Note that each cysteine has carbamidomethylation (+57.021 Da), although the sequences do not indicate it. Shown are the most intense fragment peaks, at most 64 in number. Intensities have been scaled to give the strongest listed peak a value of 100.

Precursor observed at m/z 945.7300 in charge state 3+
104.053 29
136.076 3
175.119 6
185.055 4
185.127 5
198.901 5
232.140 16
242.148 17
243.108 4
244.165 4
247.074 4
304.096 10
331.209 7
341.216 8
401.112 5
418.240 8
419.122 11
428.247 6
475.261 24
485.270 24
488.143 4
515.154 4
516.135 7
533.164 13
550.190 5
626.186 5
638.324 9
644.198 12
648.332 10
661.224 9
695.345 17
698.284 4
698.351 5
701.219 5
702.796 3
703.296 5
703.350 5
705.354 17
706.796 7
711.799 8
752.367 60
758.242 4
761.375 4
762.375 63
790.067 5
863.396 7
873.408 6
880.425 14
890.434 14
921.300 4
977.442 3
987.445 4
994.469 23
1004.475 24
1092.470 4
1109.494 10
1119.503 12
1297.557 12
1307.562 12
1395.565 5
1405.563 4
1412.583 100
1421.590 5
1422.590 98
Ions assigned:
104.053 imm(M)
136.076 imm(Y)
175.119 y(1)
232.140 y(2)
243.108 int. NQ
247.074 int. MD
304.096 int. DGM
331.209 y(3)
418.240 y(4)
419.122 int. DGMD
475.261 y(5)
638.324 y(6)
695.345 y(7)
698.284 y(14)-NH3^2+
703.296 b(17)-H2O^2+
706.796 y(14)^2+
752.367 y(8)
863.396 y(9)-NH3
880.425 y(9)
977.442 y(10)-NH3
994.469 y(10)
1092.470 y(11)-NH3
1109.494 y(11)
1297.557 y(13)
1395.565 y(14)-NH3
1405.563 b(17)-H2O
1412.583 y(14)
Match: PGGGSGMGGSGMGGYGRDGMDNQGGYGSVGR (0.90)
Modified residues: none; Chemical formula: C111H171N39O43S3; Precursor error: +4.5 ppm; Organism: Homo sapiens; Measured neutral mass: 2834.168 Da; Stretches of unproven order: P1-R17, G19-M20

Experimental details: This sample is of Homo sapiens origin. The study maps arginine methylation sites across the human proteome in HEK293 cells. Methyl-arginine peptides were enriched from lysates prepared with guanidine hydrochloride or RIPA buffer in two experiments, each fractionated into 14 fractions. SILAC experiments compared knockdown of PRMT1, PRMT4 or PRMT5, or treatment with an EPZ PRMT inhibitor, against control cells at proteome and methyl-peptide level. Sample conditions: strain: HEK293; material: cells; extract: total proteome; method: SILAC labelling; fraction: 07. The data were collected using HCD fragmentation.